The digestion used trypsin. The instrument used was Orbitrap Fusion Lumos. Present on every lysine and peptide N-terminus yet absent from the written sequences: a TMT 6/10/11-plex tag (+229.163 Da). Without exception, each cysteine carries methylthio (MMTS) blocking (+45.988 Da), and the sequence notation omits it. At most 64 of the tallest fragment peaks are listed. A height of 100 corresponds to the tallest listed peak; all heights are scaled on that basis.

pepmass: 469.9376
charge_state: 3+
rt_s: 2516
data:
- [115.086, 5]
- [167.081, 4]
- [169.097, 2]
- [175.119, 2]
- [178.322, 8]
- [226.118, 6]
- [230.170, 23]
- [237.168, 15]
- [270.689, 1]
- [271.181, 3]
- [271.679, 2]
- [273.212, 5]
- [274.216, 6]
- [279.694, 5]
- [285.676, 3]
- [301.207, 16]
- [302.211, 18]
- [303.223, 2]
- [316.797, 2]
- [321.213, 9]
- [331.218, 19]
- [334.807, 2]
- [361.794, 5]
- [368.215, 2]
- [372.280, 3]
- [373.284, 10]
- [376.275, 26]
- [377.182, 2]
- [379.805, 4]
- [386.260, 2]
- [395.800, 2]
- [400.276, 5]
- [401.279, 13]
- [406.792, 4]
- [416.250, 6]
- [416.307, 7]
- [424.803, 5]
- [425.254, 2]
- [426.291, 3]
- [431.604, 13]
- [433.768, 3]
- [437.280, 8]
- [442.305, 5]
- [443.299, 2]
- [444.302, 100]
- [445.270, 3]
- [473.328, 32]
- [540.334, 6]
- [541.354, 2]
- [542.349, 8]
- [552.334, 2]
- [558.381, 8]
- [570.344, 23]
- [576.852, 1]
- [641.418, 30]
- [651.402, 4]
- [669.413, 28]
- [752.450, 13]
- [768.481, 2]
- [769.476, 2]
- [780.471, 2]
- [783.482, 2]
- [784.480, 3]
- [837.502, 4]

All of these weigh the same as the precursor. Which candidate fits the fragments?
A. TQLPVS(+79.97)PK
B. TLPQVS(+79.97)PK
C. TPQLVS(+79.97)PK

B, which is TLPQVS(+79.97)PK.

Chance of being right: 0.99
Fragment ions: 444.302 b2 | 473.328 y2 | 641.418 y4-H3PO4 | 669.413 b4 | 376.275 y1 | 230.170 cleaved tag | 331.218 b1 | 237.168 y2++ | 321.213 y4-H3PO4++ | 542.349 y3-H3PO4 | 437.280 p-H3PO4+++ | 416.307 a2 | 226.118 internal PQ | 651.402 b4-H2O | 837.502 b6-H3PO4 | 426.291 b2-H2O | 433.768 y6-H3PO4++ | 271.679 y3-H3PO4++ | 303.223 a1 | 541.354 b3 | 769.476 y5-H3PO4 | 768.481 b5